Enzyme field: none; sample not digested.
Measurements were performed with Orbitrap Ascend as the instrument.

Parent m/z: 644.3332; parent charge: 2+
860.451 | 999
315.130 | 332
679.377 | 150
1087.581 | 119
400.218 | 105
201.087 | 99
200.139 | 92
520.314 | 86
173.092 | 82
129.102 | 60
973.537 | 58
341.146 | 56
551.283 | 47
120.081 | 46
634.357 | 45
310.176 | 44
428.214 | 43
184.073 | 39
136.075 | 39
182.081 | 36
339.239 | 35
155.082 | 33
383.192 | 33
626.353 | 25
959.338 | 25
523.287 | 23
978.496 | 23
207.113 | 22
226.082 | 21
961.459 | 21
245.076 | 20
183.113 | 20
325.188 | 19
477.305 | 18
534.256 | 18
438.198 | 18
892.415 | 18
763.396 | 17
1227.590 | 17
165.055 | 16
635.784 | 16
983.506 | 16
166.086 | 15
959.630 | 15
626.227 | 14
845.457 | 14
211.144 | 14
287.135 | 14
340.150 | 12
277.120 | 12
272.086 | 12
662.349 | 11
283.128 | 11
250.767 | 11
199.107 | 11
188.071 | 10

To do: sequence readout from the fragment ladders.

For precursor m/z 644.3332 and charge 2+: neutral mass 1286.652 Da.

Reading from the C-terminal end, the y series starts at water plus a proton (19.018):
y1 182.081: +163.063 = Y
y2 310.176: +128.095 = K
y4 520.314: +210.138 = a gap (could be L/I + P, in either order)
y5 634.357: +114.043 = N
y6 763.396: +129.039 = E
y7 860.451: +97.055 = P
y8 973.537: +113.086 = L/I
y9 1087.581: +114.044 = N
From: last y ion; to: whole peptide (MH+); difference: 200.08 = a gap (could be A + E, or C + P, in either order)

b ladder from the N-terminus, baseline proton = 1.007:
b2 201.087: +200.080 = a gap (could be A + E, or C + P, in either order)
b3 315.130: +114.043 = N
b4 428.214: +113.084 = L/I
b 978.496: +550.282 = an unread stretch
Taking water and the last b ion from MH+ leaves 291.15 = a gap (could be K + Y, in either order)

Reading, N- to C-terminus: <200.080>NLPEN<210.138>KY (unresolved stretches are given as masses). Each L may be isoleucine.

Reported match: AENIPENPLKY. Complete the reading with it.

200.080: AE, 200.080 by calculation
210.138: PL, 210.137 by calculation
Peptide mass: 1286.651 Da (calculated).

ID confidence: 99%
Annotated peaks:
  182.081 y1
  310.176 y2
  520.314 y4
  634.357 y5
  763.396 y6
  860.451 y7
  973.537 y8
  1087.581 y9
  201.087 b2
  315.130 b3
  428.214 b4
  978.496 b9
  961.459 b9-NH3
  173.092 a2
  287.135 a3
  400.218 a4
  211.144 internal-IP
  325.188 internal-NIP
  339.239 internal-PLK
  341.146 internal-PEN
  438.198 internal-PENP
  551.283 internal-PENPL
  679.377 internal-PENPLK
  136.075 immonium Y